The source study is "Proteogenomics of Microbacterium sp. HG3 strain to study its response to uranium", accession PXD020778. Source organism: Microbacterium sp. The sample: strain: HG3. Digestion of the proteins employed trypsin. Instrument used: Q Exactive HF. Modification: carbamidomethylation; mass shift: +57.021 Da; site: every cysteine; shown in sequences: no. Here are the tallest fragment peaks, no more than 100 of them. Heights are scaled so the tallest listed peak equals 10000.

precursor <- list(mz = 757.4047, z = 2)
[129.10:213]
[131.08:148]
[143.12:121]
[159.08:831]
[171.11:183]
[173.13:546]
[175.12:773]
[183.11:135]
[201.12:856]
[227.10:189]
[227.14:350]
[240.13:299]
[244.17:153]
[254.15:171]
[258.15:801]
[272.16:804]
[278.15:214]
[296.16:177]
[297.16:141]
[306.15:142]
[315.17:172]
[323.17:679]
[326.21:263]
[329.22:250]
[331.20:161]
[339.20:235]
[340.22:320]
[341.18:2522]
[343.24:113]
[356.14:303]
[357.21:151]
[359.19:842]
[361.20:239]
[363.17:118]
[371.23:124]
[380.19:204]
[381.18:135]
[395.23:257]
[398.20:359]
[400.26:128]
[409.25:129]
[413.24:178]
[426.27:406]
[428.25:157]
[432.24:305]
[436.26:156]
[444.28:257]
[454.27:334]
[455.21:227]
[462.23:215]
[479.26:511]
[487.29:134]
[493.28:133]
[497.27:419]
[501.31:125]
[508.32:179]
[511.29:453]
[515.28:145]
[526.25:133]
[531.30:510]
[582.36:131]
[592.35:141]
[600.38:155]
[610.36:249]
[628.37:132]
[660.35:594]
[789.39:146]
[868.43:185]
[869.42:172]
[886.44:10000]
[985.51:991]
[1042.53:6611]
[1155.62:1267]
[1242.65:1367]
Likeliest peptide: TGLSIGVPEEVAWR
Certainty: almost certain
Modified residues: none
Formula: C68H108N18O21
Matched intensity: 81%
Backbone bonds with an ion: 12 of 13
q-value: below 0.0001
Measured neutral mass: 1512.795 Da
Order not shown by the fragments: T1-G2
Annotation:
- 175.12: y1 +R
- 361.20: y2 +W
- 432.24: y3 +A
- 531.30: y4 +V
- 660.35: y5 +E
- 789.39: y6 +E
- 886.44: y7 +P
- 985.51: y8 +V
- 1042.53: y9 +G
- 1155.62: y10 +I
- 1242.65: y11 +S
- 159.08: b2 +TG
- 272.16: b3 +L
- 359.19: b4 +S
- 628.37: b7 +IGV
- 868.43: y7-18
- 869.42: y7-17
- 254.15: b3-18
- 341.18: b4-18
- 454.27: b5-18
- 511.29: b6-18
- 610.36: b7-18
- 131.08: a2
- 244.17: a3
- 331.20: a4
- 600.38: a7
- 143.12: int(GL-28)
- 171.11: int(GL)
- 173.13: int(LS-28)
- 183.11: int(LS-18)
- 201.12: int(LS)
- 227.10: int(PE)
- 240.13: int(GLS-18)
- 258.15: int(GLS)
- 356.14: int(PEE)
- 357.21: int(SIGV)
- 371.23: int(GLSI)
- 455.21: int(VPEE)
- 526.25: int(PEEVA)